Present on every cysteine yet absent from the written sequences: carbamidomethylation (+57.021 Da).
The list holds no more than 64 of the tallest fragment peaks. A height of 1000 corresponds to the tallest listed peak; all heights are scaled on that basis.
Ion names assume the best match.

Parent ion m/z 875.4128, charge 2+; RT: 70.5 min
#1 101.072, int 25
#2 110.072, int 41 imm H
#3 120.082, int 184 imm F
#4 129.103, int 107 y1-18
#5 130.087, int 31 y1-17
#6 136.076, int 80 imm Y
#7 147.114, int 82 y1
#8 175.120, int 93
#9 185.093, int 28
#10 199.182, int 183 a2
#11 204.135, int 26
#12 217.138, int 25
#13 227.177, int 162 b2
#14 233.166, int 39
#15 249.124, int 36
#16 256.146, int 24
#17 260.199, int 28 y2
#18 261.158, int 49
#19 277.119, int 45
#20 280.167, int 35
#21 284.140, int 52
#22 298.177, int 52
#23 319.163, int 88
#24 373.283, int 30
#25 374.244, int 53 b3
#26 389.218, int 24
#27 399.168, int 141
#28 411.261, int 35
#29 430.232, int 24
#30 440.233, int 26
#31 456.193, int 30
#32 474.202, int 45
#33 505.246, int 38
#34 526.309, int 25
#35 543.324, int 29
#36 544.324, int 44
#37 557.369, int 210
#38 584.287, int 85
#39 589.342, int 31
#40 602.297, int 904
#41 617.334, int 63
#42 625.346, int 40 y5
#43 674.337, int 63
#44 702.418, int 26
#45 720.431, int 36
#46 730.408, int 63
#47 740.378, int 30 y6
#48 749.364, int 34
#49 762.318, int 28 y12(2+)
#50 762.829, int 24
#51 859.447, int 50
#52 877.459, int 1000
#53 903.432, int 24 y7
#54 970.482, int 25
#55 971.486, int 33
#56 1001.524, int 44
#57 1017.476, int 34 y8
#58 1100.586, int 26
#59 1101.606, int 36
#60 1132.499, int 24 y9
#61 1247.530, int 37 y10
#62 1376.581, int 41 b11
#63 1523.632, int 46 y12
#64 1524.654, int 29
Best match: ILFEDDNYDNHNLK
Posterior probability: 99%
Competing matches: nothing close
Modified residues: none | Molecular formula: C77H112N20O27 | Monoisotopic mass: 1748.8006 Da | Error: +6.0 ppm | Share of listed intensity explained: 24% | Bond coverage: 11 of 13 | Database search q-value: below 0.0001 | Order taken from the database: N10-H11

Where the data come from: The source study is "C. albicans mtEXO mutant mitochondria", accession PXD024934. The sample analysed here came from Candida albicans. Conditions of this sample: material: isolated mitochondria; extract: FASP trypsin digest. Cleavage enzyme: trypsin. Spectra were acquired by HCD fragmentation; the instrument was LTQ Orbitrap Elite.